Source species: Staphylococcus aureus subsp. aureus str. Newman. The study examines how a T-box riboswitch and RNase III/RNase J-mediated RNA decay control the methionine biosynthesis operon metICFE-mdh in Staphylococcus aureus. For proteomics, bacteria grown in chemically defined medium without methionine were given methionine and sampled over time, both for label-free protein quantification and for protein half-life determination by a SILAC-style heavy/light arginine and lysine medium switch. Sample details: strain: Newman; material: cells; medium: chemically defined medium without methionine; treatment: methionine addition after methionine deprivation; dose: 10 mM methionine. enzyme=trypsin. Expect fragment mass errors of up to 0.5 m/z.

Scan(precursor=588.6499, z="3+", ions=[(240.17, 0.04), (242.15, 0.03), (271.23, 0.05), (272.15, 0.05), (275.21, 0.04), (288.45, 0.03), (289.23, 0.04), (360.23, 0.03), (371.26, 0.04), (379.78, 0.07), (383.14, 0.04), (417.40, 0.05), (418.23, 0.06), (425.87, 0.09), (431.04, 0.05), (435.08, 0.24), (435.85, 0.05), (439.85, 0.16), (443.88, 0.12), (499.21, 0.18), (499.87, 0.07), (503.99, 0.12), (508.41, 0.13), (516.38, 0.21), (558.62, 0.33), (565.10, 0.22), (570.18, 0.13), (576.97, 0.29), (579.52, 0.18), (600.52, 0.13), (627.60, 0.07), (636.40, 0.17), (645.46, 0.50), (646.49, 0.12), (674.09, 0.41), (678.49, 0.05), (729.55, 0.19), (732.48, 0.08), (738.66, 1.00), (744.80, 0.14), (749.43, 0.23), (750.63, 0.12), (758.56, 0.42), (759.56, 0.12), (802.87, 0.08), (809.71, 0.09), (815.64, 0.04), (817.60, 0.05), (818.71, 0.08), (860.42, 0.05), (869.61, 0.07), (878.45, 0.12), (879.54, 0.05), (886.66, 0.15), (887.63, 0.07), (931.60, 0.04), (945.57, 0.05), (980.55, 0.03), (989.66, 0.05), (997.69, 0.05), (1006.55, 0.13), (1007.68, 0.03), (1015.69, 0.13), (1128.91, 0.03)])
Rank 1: C(cam)KEFALEQIELQKK (prob. 0.99)
Formula: C78H130N20O24S
Calculated monoisotopic mass: 1762.9288 Da
Precursor mass error: -0.5 ppm
Intensity explained: 69%
Backbone bonds with an ion: 11 of 13
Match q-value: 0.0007
Matched peaks: {"275.21": "y2 +KK", "516.38": "y4 +LQ", "645.46": "y5 +E", "758.56": "y6 +I", "379.78": "y6 2+", "886.66": "y7 +Q", "443.88": "y7 2+", "1015.69": "y8 +E", "508.41": "y8 2+", "565.10": "y9 2+ +L", "600.52": "y10 2+ +A", "674.09": "y11 2+ +F", "738.66": "y12 2+ +E", "289.23": "b2 +C(cam)K", "418.23": "b3 +E", "636.40": "b5 +FA", "749.43": "b6 +L", "878.45": "b7 +E", "439.85": "b7 2+", "1006.55": "b8 +Q", "503.99": "b8 2+", "809.71": "b13 2+", "869.61": "y7-NH3", "435.08": "y7-H2O 2+", "729.55": "y12-H2O 2+", "271.23": "b2-H2O", "732.48": "b6-NH3", "860.42": "b7-H2O", "646.49": "y5 isotope", "759.56": "y6 isotope", "879.54": "b7 isotope", "887.63": "y7 isotope", "1007.68": "b8 isotope"}